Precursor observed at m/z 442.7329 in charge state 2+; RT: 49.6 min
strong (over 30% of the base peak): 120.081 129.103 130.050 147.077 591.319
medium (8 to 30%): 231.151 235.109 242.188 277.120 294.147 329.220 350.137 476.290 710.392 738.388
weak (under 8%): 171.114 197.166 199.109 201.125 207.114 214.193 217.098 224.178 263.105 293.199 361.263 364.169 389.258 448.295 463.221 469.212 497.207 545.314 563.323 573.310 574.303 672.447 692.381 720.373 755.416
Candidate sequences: {"KLSFDFQ": "99%"}
Mods: none
Share of listed intensity explained: 84%
Source protein: Tryptophan--tRNA ligase, cytoplasmic (WARS1, P23381)
Protein positions: 465-471
Organism: Homo sapiens
Precursor neutral mass: 883.451 Da
Residues whose order the peaks leave open: K1-L2
Explained peaks:
mz,ion
120.081,imm F
130.050,y1-NH3
147.077,y1
201.125,int. LS
207.114,int. SF-CO
214.193,a2
217.098,int. SF-H2O
224.178,b2-H2O
235.109,int. SF
242.188,b2
263.105,int. FD
277.120,y2-NH3
294.147,y2
329.220,b3
350.137,int. SFD
448.295,a4
463.221,int. LSFD
476.290,b4
497.207,int. SFDF
563.323,a5
573.310,b5-H2O
591.319,b5
710.392,a6
720.373,b6-H2O
738.388,b6

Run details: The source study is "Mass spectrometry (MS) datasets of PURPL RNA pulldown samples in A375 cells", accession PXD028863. The analysed material came from Homo sapiens. Sample conditions: strain: A375; material: cell lysate; treatment: RNA pulldown bait EGFP RNA (control); extract: RNA pulldown, in-gel trypsin digest. Proteins were digested with trypsin. These are HCD spectra acquired on Orbitrap Fusion.